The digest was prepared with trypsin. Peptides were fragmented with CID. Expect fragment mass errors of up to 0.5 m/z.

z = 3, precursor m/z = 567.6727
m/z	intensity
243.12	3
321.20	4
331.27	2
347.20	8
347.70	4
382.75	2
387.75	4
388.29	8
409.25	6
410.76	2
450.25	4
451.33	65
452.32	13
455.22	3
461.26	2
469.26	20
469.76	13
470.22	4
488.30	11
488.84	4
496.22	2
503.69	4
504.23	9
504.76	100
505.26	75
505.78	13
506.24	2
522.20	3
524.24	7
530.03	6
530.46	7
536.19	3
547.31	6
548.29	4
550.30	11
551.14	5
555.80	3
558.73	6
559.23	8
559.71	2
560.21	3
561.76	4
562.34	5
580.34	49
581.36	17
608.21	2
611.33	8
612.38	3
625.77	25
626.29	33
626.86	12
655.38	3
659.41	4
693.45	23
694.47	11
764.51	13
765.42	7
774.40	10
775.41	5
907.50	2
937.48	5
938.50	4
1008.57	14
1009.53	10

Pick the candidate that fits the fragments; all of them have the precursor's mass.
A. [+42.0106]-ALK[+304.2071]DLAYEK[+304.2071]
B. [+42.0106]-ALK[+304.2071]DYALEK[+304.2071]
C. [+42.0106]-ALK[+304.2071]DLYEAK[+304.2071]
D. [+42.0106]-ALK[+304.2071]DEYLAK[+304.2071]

Result: B, [+42.0106]-ALK[+304.2071]DYALEK[+304.2071].

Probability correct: 0.99
Peak labels: y1 = 451.33, y2 = 580.34, y3 = 693.45, y4 = 764.51, y4++ = 382.75, b3 = 659.41, b4 = 774.40, b4++ = 387.75, b5 = 937.48, b5++ = 469.26, b6 = 1008.57, b6++ = 504.76, b8++ = 626.29, y2-H2O = 562.34, y1 isotope = 452.32, y2 isotope = 581.36, y3 isotope = 694.47, y4 isotope = 765.42, b4 isotope = 775.41, b5 isotope = 938.50, b6 isotope = 1009.53